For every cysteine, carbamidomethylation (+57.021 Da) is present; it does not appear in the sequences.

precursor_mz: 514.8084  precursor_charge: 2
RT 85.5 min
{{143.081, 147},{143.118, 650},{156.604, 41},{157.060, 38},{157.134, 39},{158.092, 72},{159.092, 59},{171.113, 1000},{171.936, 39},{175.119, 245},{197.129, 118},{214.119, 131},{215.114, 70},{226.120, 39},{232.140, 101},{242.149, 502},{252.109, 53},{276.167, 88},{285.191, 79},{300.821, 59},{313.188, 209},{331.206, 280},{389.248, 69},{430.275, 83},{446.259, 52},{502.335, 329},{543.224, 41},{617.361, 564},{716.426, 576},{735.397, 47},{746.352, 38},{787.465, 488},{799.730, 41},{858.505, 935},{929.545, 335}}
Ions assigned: 175.119 = y1 +R, 276.167 = y2 +T, 389.248 = y3 +I, 502.335 = y4 +L, 617.361 = y5 +D, 716.426 = y6 +V, 787.465 = y7 +A, 858.505 = y8 +A, 929.545 = y9 +A, 171.113 = b2 +VA, 242.149 = b3 +A, 313.188 = b4 +A, 158.092 = y1-17, 143.118 = a2, 285.191 = a4, 143.081 = internal-AA, 214.119 = internal-AAA
Interpretation: VAAAVDLITR [firm, 99%]
Chemical formula: C45H81N13O14 | Theoretical neutral mass: 1027.6026 Da | Mass error: -0.3 ppm | Cleavages seen: 9 of 9 | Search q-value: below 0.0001 | Protein: Fatty acid synthase (Fasn, P12785) | Location: 2391-2400 | Species: Rattus norvegicus | Order taken from the database: none

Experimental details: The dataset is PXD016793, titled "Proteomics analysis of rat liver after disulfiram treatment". organism=Rattus norvegicus. Experimental condition: strain: Sprague-Dawley; material: liver; treatment: none (standard diet alone); dose: 0 mg/kg body weight; medium: standard diet; time: 12 weeks. The sample was digested using trypsin. Spectra were recorded on Q Exactive using HCD fragmentation.